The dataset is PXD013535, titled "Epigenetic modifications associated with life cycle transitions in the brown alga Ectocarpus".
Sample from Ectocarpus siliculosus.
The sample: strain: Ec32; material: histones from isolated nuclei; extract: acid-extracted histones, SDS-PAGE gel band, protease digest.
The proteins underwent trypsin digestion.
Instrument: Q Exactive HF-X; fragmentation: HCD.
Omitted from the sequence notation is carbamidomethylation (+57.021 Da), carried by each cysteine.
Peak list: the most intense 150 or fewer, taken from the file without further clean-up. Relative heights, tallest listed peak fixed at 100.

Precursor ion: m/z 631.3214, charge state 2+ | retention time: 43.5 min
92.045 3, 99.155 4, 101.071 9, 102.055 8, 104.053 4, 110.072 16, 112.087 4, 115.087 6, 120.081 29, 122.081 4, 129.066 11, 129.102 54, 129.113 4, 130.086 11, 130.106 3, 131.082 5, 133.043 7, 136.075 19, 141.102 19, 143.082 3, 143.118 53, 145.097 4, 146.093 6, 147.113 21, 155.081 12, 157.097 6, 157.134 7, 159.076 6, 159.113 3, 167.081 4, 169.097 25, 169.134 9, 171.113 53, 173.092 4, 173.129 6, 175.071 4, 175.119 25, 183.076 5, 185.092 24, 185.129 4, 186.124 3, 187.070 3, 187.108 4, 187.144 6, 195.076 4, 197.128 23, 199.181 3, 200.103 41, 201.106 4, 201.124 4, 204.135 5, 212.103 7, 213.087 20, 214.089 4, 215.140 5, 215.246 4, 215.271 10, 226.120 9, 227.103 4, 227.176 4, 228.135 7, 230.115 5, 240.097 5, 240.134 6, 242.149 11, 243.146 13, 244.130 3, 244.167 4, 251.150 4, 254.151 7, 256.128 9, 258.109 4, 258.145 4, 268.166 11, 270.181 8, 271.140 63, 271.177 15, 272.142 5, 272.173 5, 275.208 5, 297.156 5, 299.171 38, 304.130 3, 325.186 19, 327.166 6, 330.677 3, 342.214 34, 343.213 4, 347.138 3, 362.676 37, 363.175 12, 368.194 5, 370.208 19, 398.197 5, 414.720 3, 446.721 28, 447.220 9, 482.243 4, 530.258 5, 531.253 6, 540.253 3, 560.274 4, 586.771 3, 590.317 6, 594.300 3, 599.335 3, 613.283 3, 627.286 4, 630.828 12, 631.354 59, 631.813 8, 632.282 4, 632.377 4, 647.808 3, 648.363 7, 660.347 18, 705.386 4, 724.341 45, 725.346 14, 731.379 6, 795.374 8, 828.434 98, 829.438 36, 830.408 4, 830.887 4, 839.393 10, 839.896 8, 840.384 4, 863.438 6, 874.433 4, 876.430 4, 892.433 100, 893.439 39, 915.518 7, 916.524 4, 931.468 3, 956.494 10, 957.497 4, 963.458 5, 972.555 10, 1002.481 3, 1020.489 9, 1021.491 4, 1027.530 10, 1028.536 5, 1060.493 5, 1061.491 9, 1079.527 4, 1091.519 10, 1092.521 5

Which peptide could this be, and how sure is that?
1. AVAGAPAPSFAM[Oxidation]R [0.99]

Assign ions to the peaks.
* 892.433 = y8
* 828.434 = y8-CH4SO
* 143.118 = a2
* 171.113 = b2
* 724.341 = y6
* 200.103 = int AGA
* 893.439 = y8 13C
* 299.171 = b4
* 362.676 = y6++
* 829.438 = y8-CH4SO 13C
* 342.214 = a5
* 120.081 = imm(F)
* 446.721 = y8++
* 175.119 = y1
* 370.208 = b5
* 660.347 = y6-CH4SO
* 271.177 = a4
* 725.346 = y6 13C
* 363.175 = y6++ 13C
* 242.149 = b3
* 1027.530 = y11-CH4SO
* 956.494 = y10-CH4SO
* 1091.519 = y11
* 226.120 = int GAP
* 256.128 = int APS
* 1020.489 = y10
* 447.220 = y8++ 13C
* 795.374 = y7
* 228.135 = int VAG
* 240.134 = int APA
* 731.379 = y7-CH4SO
* 398.197 = y7++
* 1092.521 = y11 13C
* 1028.536 = y11-CH4SO 13C
* 963.458 = y9
* 297.156 = int AGAP
* 1021.491 = y10 13C
* 201.106 = int AGA 13C
* 627.286 = y5
* 957.497 = y10-CH4SO 13C
* 104.053 = imm(M)
* 129.113 = imm(R)
* 482.243 = y9++
* 112.087 = imm(R-NH3)
* 874.433 = y8-H2O
* 540.253 = y4
* 1002.481 = y10-H2O
* 330.677 = y6-CH4SO++
* 414.720 = y8-CH4SO++

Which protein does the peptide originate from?
Uncharacterized protein (Esi_0753_0002, D7G6L5), residues 181 to 193.